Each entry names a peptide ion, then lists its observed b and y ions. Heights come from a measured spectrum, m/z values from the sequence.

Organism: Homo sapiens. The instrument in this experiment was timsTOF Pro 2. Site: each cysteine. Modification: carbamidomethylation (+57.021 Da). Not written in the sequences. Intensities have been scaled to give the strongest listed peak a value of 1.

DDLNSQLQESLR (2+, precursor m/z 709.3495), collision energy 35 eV
m/z 231.061, intensità 0.283 = b2+
m/z 288.203, intensità 0.167 = y2+
m/z 344.145, intensità 0.391 = b3+
m/z 375.235, intensità 0.225 = y3+
m/z 458.188, intensità 0.203 = b4+
m/z 504.278, intensità 0.819 = y4+
m/z 545.220, intensità 0.290 = b5+
m/z 632.336, intensità 1.000 = y5+
m/z 673.279, intensità 0.290 = b6+
m/z 745.420, intensità 0.529 = y6+
m/z 786.363, intensità 0.261 = b7+
m/z 873.479, intensità 0.536 = y7+
m/z 914.421, intensità 0.072 = b8+
m/z 960.511, intensità 0.493 = y8+
m/z 1043.464, intensità 0.261 = b9+
m/z 1074.554, intensità 0.268 = y9+

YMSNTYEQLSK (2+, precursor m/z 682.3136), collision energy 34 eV
m/z 234.145, intensità 0.178 = y2+
m/z 295.111, intensità 0.877 = b2+
m/z 347.229, intensità 1.000 = y3+
m/z 382.143, intensità 0.548 = b3+
m/z 475.287, intensità 0.562 = y4+
m/z 496.186, intensità 0.603 = b4+
m/z 597.234, intensità 0.356 = b5+
m/z 604.330, intensità 0.151 = y5+
m/z 767.393, intensità 0.329 = y6+
m/z 868.441, intensità 0.301 = y7+
m/z 982.484, intensità 0.178 = y8+
m/z 1069.516, intensità 0.685 = y9+
m/z 1200.557, intensità 0.178 = y10+

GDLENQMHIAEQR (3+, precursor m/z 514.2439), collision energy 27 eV
m/z 286.140, intensità 0.256 = b3+
m/z 303.178, intensità 0.218 = y2+
m/z 308.674, intensità 0.341 = y5++
m/z 377.204, intensità 0.289 = y6++
m/z 415.182, intensità 0.057 = b4+
m/z 432.220, intensità 0.308 = y3+
m/z 442.724, intensità 0.393 = y7++
m/z 503.257, intensità 0.526 = y4+
m/z 506.753, intensità 0.185 = y8++
m/z 555.256, intensità 0.299 = b10++
m/z 563.775, intensità 1.000 = y9++
m/z 616.341, intensità 0.645 = y5+
m/z 619.777, intensità 0.322 = b11++
m/z 628.296, intensità 0.474 = y10++
m/z 657.284, intensità 0.118 = b6+
m/z 684.838, intensità 0.427 = y11++
m/z 742.352, intensità 0.100 = y12++
m/z 753.400, intensità 0.294 = y6+
m/z 884.441, intensità 0.256 = y7+

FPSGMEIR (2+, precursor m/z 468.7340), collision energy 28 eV
m/z 245.128, intensità 0.681 = b2+
m/z 288.203, intensità 0.374 = y2+
m/z 605.308, intensità 0.110 = y5+
m/z 692.340, intensità 1.000 = y6+
m/z 789.392, intensità 0.692 = y7+

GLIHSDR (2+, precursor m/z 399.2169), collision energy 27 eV
m/z 290.146, intensità 0.689 = y2+
m/z 377.178, intensità 1.000 = y3+
m/z 508.288, intensità 0.527 = b5+
m/z 514.237, intensità 0.541 = y4+
m/z 627.321, intensità 0.824 = y5+

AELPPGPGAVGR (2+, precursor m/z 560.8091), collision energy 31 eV
m/z 201.087, intensità 0.371 = b2+
m/z 232.140, intensità 0.120 = y2+
m/z 314.171, intensità 0.180 = b3+
m/z 331.209, intensità 0.085 = y3+
m/z 459.267, intensità 0.173 = y5+
m/z 556.320, intensità 0.088 = y6+
m/z 613.342, intensità 0.163 = y7+
m/z 710.394, intensità 1.000 = y8+
m/z 719.372, intensità 0.173 = b8+
m/z 790.409, intensità 0.074 = b9+
m/z 807.447, intensità 0.297 = y9+
m/z 920.531, intensità 0.035 = y10+

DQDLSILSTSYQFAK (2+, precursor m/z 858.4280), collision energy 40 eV
m/z 244.093, intensità 0.168 = b2+
m/z 359.120, intensità 1.000 = b3+
m/z 365.218, intensità 0.103 = y3+
m/z 472.204, intensità 0.396 = b4+
m/z 493.277, intensità 0.374 = y4+
m/z 559.236, intensità 0.172 = b5+
m/z 656.340, intensità 0.154 = y5+
m/z 672.320, intensità 0.183 = b6+
m/z 743.372, intensità 0.168 = y6+
m/z 785.404, intensità 0.092 = b7+
m/z 844.420, intensità 0.168 = y7+
m/z 872.436, intensità 0.161 = b8+
m/z 931.452, intensità 0.341 = y8+
m/z 1044.536, intensità 0.150 = y9+
m/z 1157.620, intensità 0.081 = y10+
m/z 1244.652, intensità 0.209 = y11+

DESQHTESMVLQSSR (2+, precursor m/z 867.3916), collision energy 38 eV
m/z 332.109, intensità 0.613 = b3+
m/z 349.183, intensità 0.532 = y3+
m/z 477.242, intensità 0.323 = y4+
m/z 590.326, intensità 0.355 = y5+
m/z 597.226, intensità 0.484 = b5+
m/z 689.394, intensità 0.355 = y6+
m/z 698.274, intensità 0.629 = b6+
m/z 827.317, intensità 0.403 = b7+
m/z 907.467, intensità 0.194 = y8+
m/z 914.349, intensità 0.791 = b8+
m/z 1036.509, intensità 0.387 = y9+
m/z 1045.389, intensità 0.532 = b9+
m/z 1137.557, intensità 0.742 = y10+
m/z 1274.616, intensità 1.000 = y11+

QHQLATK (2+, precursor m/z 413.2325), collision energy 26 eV
m/z 248.160, intensità 0.768 = y2+
m/z 266.125, intensità 0.145 = b2+
m/z 319.198, intensità 0.783 = y3+
m/z 394.183, intensità 0.420 = b3+
m/z 432.282, intensità 0.580 = y4+
m/z 507.267, intensità 1.000 = b4+
m/z 560.340, intensità 0.638 = y5+
m/z 578.305, intensità 0.623 = b5+
m/z 697.399, intensità 0.304 = y6+

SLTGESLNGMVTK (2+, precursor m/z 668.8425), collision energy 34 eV
m/z 248.160, intensità 1.000 = y2+
m/z 302.171, intensità 0.750 = b3+
m/z 347.229, intensità 0.569 = y3+
m/z 359.193, intensità 0.333 = b4+
m/z 478.269, intensità 0.722 = y4+
m/z 488.235, intensità 0.708 = b5+
m/z 535.291, intensità 0.708 = y5+
m/z 688.351, intensità 0.750 = b7+
m/z 849.450, intensità 0.736 = y8+
m/z 859.416, intensità 0.139 = b9+

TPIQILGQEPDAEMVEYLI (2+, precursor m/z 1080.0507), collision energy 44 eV
m/z 245.186, intensità 0.863 = y2+
m/z 440.250, intensità 0.196 = b4+
m/z 553.334, intensità 0.471 = b5+
m/z 666.419, intensità 1.000 = b6+
m/z 851.499, intensità 0.451 = b8+
m/z 980.541, intensità 0.196 = b9+
m/z 1392.701, intensità 0.196 = b13+
m/z 1523.741, intensità 0.490 = b14+

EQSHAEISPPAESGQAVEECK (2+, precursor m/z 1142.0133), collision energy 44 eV
m/z 307.143, intensità 0.609 = y2+
m/z 553.237, intensità 0.609 = b5+
m/z 565.229, intensità 1.000 = y4+
m/z 664.297, intensità 0.217 = y5+
m/z 682.279, intensità 0.587 = b6+
m/z 795.363, intensità 0.652 = b7+
m/z 882.395, intensità 0.478 = b8+
m/z 1007.446, intensità 0.217 = y9+

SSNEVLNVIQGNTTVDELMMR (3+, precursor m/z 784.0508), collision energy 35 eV
m/z 306.159, intensità 0.365 = y2+
m/z 418.157, intensità 0.905 = b4+
m/z 437.200, intensità 0.873 = y3+
m/z 517.225, intensità 0.175 = b5+
m/z 548.262, intensità 0.841 = y9++
m/z 550.284, intensità 0.778 = y4+
m/z 605.284, intensità 0.413 = y10++
m/z 630.309, intensità 0.952 = b6+
m/z 679.327, intensità 0.413 = y5+
m/z 697.824, intensità 1.000 = y12++
m/z 744.352, intensità 0.714 = b7+
m/z 754.366, intensità 0.524 = y13++
m/z 794.354, intensità 0.905 = y6+
m/z 803.900, intensità 0.571 = y14++
m/z 843.421, intensità 0.651 = b8+
m/z 893.422, intensità 0.413 = y7+
m/z 917.464, intensità 0.778 = y16++
m/z 966.998, intensità 0.159 = y17++
m/z 994.470, intensità 0.397 = y8+
m/z 1084.563, intensità 0.206 = b10+
m/z 1095.517, intensità 0.920 = y9+
m/z 1266.582, intensità 0.333 = y11+
m/z 1394.640, intensità 0.381 = y12+